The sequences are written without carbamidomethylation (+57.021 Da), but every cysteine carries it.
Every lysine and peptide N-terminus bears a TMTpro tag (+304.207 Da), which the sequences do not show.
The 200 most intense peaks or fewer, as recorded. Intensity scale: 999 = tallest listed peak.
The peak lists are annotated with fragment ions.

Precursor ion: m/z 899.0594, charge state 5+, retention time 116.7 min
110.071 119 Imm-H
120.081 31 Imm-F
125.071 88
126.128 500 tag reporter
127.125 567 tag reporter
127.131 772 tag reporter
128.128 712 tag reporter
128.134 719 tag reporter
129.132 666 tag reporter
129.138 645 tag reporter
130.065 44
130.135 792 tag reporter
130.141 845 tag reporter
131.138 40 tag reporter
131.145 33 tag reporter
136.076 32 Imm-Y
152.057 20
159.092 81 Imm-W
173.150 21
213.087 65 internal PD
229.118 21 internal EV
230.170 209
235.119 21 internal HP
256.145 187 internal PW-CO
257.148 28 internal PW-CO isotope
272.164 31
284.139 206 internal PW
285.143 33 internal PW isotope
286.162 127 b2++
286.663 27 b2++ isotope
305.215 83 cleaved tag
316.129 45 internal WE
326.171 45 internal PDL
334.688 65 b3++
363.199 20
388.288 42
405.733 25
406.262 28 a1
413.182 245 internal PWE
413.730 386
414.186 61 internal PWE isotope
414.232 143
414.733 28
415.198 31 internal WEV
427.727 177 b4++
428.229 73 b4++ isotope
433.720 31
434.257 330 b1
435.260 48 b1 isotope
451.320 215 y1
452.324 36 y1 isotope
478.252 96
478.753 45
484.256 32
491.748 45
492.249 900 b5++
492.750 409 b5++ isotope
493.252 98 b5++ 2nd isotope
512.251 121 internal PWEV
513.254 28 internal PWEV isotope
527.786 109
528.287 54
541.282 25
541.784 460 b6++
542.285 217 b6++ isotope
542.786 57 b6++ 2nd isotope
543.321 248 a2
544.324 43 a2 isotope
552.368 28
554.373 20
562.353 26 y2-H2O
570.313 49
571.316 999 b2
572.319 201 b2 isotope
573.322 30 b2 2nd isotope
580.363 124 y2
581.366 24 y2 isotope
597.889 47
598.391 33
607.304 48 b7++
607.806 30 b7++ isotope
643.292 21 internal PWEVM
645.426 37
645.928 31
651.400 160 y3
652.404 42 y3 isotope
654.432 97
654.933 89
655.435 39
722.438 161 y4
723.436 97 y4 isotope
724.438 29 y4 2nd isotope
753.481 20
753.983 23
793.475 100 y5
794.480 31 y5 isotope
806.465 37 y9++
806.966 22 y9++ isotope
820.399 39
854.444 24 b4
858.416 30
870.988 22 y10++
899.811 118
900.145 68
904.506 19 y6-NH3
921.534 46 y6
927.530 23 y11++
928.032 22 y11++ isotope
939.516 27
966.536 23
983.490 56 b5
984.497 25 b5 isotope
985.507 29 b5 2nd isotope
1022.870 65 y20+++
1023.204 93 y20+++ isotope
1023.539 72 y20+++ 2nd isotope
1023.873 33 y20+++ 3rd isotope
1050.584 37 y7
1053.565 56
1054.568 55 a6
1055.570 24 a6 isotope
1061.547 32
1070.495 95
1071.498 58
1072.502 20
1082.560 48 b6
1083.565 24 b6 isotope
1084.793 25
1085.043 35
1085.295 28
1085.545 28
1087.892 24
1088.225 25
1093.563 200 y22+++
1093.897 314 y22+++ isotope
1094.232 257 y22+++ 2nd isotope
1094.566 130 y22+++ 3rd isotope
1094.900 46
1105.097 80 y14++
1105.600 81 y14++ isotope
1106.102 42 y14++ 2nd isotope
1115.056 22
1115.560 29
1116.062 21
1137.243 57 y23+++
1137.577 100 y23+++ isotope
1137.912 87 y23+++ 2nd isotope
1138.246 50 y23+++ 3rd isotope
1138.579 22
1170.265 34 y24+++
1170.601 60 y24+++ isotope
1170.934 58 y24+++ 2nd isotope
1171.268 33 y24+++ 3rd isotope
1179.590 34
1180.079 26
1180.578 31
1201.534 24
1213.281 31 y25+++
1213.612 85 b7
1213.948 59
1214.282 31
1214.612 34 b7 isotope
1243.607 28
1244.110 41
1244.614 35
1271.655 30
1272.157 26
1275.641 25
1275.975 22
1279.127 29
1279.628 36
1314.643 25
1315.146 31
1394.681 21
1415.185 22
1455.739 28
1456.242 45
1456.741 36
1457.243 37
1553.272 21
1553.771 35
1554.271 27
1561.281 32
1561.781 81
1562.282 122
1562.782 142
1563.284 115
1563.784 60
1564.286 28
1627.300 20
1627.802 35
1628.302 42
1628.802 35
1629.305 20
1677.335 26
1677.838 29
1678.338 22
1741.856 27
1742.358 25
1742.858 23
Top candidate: EHPWEVMPDLYFYRDPEEIEKEEQAAAEK
Reliability: secure, 99%
Molecular formula: C185[13C]21H307N41[15N]6O62S | Error: +1.0 ppm | Bonds covered: 19 of 28 | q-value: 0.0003 | Observed mass: 4490.261 Da | Stretches of unproven order: P8-D9, L10-D15, P16-E18, K21-E22

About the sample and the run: Organism(s): Homo sapiens. Peptides were generated by digestion with trypsin. Spectra were recorded on Orbitrap Exploris 480 using HCD fragmentation.